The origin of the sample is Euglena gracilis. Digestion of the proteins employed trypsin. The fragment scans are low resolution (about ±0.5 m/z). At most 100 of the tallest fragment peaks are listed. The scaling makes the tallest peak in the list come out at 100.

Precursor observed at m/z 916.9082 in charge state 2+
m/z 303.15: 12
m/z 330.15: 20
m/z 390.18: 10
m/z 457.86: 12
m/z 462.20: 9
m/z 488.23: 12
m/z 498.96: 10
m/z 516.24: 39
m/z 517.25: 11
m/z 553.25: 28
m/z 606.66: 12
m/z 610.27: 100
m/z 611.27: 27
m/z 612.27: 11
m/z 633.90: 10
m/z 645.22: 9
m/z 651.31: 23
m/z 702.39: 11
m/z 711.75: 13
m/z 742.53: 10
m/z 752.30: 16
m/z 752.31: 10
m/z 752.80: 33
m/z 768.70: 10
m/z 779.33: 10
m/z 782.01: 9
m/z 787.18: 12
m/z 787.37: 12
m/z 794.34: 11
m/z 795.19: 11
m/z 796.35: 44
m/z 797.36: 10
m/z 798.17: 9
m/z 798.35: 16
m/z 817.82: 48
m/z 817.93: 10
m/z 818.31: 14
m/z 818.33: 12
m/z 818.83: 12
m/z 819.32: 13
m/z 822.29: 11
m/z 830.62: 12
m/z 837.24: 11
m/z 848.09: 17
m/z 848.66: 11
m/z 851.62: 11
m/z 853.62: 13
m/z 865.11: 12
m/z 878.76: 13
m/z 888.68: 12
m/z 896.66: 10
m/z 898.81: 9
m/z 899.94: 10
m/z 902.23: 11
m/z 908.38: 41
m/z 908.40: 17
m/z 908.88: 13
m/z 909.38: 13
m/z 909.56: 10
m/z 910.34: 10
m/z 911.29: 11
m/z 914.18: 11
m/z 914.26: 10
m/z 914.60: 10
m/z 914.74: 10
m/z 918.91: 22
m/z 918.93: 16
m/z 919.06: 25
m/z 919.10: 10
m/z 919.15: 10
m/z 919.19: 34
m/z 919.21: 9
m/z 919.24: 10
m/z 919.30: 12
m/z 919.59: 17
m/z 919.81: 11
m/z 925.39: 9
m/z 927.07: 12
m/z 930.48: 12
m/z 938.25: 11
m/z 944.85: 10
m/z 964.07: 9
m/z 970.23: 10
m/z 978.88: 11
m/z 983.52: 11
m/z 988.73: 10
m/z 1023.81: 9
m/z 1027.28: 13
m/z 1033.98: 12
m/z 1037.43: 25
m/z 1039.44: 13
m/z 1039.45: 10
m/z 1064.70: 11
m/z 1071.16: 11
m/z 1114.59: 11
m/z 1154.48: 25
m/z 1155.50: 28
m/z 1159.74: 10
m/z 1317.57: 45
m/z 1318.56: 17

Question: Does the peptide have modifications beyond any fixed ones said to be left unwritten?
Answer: Negative.

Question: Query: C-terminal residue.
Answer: It is arginine (R).

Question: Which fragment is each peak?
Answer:
y2 +QR 303.15
y3 +S 390.18
y4 +Y 553.25
y5 +G 610.27
y6 +W 796.35
y7 +E 925.39
y8 +N 1039.44
y9 +D 1154.48
y10 +Y 1317.57
y11^2+ +W 752.80
y12^2+ +M 817.82
b3 +VVM 330.15
b4 +W 516.24
b6 +YD 794.34
b8 +NE 1037.43
y6-NH3 779.33
a4 488.23
a5 651.31
b4 M+1 517.25
y5 M+1 611.27
y6 M+1 797.36
y10 M+1 1318.56

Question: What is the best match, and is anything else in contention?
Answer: VVMWYDNEWGYSQR [very high]

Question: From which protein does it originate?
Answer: Glyceraldehyde-3-phosphate dehydrogenase (A0A0S3IUP6), residues 435 to 448; the same sequence is also encoded elsewhere (other genes: 1).

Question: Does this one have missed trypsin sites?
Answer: It has none.

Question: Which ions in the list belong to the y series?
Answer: y2, y3, y4, y5, y6, y7, y8, y9, y10, y11 and y12.

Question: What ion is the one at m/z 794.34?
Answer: The ion at m/z 794.34 is b6, corresponding to the first 6 residues (VVMWYD), charge 1+.